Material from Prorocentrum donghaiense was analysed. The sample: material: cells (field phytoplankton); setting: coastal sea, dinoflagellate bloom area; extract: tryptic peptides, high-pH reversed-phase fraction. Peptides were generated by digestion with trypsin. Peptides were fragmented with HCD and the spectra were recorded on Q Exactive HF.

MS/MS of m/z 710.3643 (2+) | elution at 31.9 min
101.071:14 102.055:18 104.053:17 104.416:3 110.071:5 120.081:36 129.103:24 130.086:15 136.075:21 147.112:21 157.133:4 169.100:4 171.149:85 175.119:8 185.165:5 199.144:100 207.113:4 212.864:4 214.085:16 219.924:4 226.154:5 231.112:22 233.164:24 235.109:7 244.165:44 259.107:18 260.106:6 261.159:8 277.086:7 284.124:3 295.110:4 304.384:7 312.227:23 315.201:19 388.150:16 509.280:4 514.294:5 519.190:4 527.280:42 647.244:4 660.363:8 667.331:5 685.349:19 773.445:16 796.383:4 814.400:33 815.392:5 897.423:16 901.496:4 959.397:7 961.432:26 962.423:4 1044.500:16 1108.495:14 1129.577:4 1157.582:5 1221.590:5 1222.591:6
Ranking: not identified